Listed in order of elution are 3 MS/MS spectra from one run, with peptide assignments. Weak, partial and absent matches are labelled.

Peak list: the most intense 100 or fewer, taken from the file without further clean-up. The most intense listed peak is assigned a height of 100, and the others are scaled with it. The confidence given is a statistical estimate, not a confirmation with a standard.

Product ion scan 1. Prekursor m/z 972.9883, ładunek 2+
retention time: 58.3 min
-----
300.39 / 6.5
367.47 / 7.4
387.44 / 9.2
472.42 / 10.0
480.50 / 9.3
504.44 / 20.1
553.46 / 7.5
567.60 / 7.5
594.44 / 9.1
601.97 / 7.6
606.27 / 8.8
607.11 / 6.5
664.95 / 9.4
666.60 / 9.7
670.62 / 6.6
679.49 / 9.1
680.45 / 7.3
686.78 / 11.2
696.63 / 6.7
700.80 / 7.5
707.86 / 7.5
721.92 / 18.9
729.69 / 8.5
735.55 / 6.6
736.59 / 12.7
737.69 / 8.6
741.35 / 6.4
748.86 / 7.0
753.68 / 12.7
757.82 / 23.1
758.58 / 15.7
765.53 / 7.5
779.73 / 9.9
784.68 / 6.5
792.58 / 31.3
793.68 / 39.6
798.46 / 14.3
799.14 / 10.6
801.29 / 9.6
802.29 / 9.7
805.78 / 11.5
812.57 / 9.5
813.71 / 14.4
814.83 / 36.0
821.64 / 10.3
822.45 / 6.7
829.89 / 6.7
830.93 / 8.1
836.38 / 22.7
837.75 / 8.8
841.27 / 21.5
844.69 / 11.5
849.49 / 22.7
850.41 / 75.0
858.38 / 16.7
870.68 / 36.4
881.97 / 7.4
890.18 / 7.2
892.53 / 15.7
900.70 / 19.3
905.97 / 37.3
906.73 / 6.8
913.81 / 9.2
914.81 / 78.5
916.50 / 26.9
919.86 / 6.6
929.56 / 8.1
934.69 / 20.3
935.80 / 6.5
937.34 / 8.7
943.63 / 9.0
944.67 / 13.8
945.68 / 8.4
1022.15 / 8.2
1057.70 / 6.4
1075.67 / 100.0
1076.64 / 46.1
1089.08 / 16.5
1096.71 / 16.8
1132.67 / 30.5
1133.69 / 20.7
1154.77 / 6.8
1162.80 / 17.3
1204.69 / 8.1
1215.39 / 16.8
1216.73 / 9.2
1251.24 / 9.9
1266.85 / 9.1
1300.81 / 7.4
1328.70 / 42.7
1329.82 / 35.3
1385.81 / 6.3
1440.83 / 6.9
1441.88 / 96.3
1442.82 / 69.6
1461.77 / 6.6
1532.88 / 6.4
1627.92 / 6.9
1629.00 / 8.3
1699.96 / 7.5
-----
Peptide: GPEEEHLGILGPVIWAEV, probability 90%
Protein: Ceruloplasmin (CP, P00450); Organism: Homo sapiens; Precursor neutral mass: 1943.962 Da; Order not shown by the fragments: G1-E4, E5-H6, P12-V13
Annotation:
  300.39 y3-H2O
  504.44 y4
  679.49 b6
  792.58 b7
  813.71 y7
  814.83 b15 2+
  849.49 b8
  850.41 b16 2+
  870.68 y8
  914.81 b17 2+
  944.67 y17 2+ or b9-H2O
  1057.70 b10-H2O
  1075.67 b10
  1076.64 b10 iso1
  1096.71 y10
  1132.67 b11
  1133.69 b11 iso1
  1266.85 y12
  1300.81 a13
  1328.70 b13
  1329.82 b13 iso1
  1385.81 y13-H2O
  1441.88 b14
  1442.82 b14 iso1
  1532.88 y14
  1627.92 b15
  1629.00 b15 iso1

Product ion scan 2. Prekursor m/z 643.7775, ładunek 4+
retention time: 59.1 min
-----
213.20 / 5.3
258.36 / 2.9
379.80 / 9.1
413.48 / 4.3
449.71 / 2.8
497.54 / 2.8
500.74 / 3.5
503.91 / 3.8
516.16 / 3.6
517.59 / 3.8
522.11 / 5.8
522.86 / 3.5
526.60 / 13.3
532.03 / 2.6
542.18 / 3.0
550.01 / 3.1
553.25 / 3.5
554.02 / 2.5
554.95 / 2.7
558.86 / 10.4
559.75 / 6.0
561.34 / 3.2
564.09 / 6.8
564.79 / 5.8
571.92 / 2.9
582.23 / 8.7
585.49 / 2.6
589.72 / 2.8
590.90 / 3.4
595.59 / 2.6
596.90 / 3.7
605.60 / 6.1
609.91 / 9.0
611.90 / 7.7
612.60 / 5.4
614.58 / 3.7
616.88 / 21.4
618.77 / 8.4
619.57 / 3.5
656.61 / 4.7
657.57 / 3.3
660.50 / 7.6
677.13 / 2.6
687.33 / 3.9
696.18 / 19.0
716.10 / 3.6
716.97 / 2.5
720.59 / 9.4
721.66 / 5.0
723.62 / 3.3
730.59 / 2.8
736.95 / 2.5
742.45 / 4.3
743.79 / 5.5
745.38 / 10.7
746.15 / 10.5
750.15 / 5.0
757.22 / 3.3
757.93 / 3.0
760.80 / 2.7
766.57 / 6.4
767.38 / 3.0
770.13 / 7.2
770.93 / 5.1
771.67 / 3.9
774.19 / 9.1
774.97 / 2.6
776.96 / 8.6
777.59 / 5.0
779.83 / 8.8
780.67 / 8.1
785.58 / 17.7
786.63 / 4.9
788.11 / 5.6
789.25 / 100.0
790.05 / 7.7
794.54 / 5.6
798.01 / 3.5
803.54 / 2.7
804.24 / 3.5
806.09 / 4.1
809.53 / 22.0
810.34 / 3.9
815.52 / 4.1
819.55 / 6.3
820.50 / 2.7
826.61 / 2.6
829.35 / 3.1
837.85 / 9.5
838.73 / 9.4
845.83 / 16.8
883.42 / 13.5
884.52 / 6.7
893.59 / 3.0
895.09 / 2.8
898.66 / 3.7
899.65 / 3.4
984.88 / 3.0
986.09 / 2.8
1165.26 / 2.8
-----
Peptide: none found
Precursor neutral mass: 2571.081 Da

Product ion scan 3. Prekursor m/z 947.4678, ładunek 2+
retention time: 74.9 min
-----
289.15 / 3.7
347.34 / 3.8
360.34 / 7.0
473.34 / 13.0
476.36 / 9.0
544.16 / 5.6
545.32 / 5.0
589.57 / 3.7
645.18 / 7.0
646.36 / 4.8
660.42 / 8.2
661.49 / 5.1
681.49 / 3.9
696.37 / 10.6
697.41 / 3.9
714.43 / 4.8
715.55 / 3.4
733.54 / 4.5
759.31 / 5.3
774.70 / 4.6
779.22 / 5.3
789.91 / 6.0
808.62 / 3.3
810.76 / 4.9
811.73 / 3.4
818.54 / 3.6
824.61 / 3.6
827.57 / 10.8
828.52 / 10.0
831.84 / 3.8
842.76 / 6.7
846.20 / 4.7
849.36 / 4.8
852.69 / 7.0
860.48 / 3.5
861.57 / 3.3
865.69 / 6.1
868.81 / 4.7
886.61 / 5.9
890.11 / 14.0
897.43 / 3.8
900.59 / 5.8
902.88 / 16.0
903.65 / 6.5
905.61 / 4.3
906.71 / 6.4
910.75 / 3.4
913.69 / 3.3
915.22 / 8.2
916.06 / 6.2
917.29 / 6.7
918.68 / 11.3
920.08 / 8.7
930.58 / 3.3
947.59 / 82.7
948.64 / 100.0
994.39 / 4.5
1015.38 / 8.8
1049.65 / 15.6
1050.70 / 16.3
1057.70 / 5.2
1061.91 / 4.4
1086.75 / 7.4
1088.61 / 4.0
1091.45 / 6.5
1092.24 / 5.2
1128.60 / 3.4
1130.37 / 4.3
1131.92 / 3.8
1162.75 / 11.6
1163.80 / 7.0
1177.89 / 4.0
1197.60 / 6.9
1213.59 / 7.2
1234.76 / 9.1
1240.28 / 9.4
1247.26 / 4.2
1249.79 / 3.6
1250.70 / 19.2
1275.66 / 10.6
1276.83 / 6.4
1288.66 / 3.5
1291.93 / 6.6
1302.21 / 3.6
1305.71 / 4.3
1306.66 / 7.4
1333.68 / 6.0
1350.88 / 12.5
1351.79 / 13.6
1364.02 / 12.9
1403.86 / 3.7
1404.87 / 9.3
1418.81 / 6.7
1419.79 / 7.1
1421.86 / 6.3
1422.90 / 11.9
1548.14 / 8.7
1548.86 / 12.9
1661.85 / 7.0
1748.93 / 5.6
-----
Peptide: (+26)-MDSLATSINQFALELSK, probability 90%
Protein: Serpin B10 (SERPINB10, P48595); Organism: Homo sapiens; Precursor neutral mass: 1892.921 Da; Order not shown by the fragments: M1-S3, N9-F11, L15-K17
Annotation:
  347.34 y3
  360.34 b3
  473.34 b4
  476.36 y4
  589.57 y5
  660.42 y6
  714.43 b7-H2O
  1049.65 y9
  1162.75 y10
  1163.80 y10 iso1
  1234.76 b11
  1249.79 y11
  1288.66 b12-NH3
  1305.71 b12
  1350.88 y12
  1403.86 y13-H2O
  1418.81 b13
  1419.79 b13 iso1
  1421.86 y13

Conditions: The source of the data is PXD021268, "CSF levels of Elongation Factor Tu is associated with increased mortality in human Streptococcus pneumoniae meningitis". This sample is of Homo sapiens origin. Sample conditions: material: cerebrospinal fluid; clinical group: pneumococcal meningitis; time: hospital admission, before antibiotics. The sample was digested using trypsin. The mass spectrometer used was LTQ Orbitrap, with CID as the fragmentation method. MS2 resolution: low (0.5 m/z tolerance).